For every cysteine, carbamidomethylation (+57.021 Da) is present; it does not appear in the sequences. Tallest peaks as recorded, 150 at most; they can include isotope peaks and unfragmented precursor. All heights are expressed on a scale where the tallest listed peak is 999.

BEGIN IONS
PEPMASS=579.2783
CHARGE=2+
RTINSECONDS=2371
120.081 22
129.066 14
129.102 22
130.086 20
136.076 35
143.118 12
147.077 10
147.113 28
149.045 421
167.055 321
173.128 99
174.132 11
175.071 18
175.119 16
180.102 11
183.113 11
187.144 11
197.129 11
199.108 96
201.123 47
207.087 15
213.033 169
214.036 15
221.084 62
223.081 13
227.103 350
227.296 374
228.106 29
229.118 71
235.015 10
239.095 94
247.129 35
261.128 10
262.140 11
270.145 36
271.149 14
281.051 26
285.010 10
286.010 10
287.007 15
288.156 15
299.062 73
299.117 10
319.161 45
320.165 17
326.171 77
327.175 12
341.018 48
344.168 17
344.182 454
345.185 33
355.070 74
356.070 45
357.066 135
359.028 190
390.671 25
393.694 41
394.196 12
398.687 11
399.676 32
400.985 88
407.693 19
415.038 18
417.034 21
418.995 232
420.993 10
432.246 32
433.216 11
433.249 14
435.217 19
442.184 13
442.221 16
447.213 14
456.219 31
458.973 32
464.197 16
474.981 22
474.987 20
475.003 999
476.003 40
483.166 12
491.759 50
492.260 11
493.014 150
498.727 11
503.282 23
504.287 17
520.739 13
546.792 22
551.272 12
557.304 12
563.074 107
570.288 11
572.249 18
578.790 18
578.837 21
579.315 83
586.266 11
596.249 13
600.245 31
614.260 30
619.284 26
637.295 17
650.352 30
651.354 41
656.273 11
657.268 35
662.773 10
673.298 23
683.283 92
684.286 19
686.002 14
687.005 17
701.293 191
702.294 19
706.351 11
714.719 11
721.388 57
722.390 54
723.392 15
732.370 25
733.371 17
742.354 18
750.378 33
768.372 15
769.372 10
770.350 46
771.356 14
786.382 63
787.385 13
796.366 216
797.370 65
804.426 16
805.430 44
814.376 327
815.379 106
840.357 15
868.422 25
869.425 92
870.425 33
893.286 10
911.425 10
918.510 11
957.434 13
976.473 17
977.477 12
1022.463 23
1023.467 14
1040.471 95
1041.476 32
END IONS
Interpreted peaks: 247.129 -> y2 +EV, 344.182 -> y3 +P, 957.434 -> y8, 201.123 -> b2 +SL, 600.245 -> b5 +M[Oxidation]DH, 701.293 -> b6 +T, 814.376 -> b7 +I, 407.693 -> b7++, 911.425 -> b8 +P, 456.219 -> b8++, 1040.471 -> b9 +E, 520.739 -> b9++, 229.118 -> y2-H2O, 326.171 -> y3-H2O, 183.113 -> b2-H2O, 637.295 -> b6-CH4SO, 683.283 -> b6-H2O, 750.378 -> b7-CH4SO, 796.366 -> b7-H2O, 398.687 -> b7-H2O++, 447.213 -> b8-H2O++, 976.473 -> b9-CH4SO, 1022.463 -> b9-H2O, 173.128 -> a2, 572.249 -> a5, 673.298 -> a6, 786.382 -> a7, 174.132 -> a2 13C, 327.175 -> y3-H2O 13C, 345.185 -> y3 13C, 684.286 -> b6-H2O 13C, 702.294 -> b6 13C, 787.385 -> a7 13C, 797.370 -> b7-H2O 13C, 815.379 -> b7 13C, 977.477 -> b9-CH4SO 13C, 1023.467 -> b9-H2O 13C, 1041.476 -> b9 13C
Suggested sequence: SLM[Oxidation]DHTIPEV (0.99)
Elemental formula: C49H80N12O18S | Monoisotopic mass: 1156.5434 Da | Mass error: -1.2 ppm | Matched intensity: 28% | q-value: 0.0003 | Protein's organism: Homo sapiens | Observed mass: 1156.542 Da

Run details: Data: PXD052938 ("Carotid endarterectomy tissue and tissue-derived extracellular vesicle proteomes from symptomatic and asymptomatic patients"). The sample analysed here came from Homo sapiens. Digestion enzyme: trypsin. Fragmentation: HCD; instrument: Orbitrap Exploris 480.